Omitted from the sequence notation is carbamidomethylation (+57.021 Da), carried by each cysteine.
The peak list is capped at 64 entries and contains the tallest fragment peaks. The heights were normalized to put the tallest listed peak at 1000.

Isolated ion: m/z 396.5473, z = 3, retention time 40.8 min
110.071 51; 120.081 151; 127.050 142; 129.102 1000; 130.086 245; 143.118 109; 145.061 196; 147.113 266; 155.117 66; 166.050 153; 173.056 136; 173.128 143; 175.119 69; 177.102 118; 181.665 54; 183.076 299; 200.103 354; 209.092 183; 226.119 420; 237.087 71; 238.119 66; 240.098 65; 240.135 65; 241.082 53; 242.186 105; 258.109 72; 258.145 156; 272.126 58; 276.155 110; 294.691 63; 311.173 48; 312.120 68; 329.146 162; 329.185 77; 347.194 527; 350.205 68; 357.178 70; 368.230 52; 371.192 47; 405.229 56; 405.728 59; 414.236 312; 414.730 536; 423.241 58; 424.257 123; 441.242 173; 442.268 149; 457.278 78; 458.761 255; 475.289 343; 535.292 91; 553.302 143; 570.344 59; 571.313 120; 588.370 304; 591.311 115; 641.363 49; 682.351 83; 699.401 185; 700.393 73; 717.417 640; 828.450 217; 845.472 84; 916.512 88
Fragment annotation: y1 +K (147.113) | y2 +E (276.155) | y3 +A (347.194) | y4 +K (475.289) | y5 +L (588.370) | y5(2+) (294.691) | y6 +E (717.417) | y7 +Q (845.472) | y7(2+) (423.241) | y8 +A (916.512) | y8(2+) (458.761) | b2 +DG (173.056) | b3 +V (272.126) | y1-H2O (129.102) | y1-NH3 (130.086) | y2-H2O (258.145) | y3-H2O (329.185) | y4-H2O (457.278) | y6-H2O (699.401) | y6-NH3 (700.393) | y6-H2O(2+) (350.205) | y7-NH3 (828.450) | y7-H2O(2+) (414.236) | y7-NH3(2+) (414.730) | a2 (145.061) | int(AQ) (200.103) | int(QE-H2O) (240.098) | int(LK) (242.186) | int(QE) (258.109) | int(AQE) (329.146) | int(QEL) (371.192) | int(ELKA) (442.268)
Best match: DGVAQELKAEK
Reliability: 0.99
Modified residues: none
Chemical formula: C50H86N14O19
Monoisotopic mass: 1186.6194 Da
Mass error: +0.6 ppm
Share of listed intensity explained: 67%
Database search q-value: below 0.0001
Protein: Dihydrolipoyl dehydrogenase (lpdC, P9WHH9)
Residues: 252-262
Precursor neutral mass: 1186.620 Da
Residues the ladder does not order: D1-G2

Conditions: Derived from Mycobacterium tuberculosis H37Rv. The protease used was trypsin. Acquired on Orbitrap Eclipse.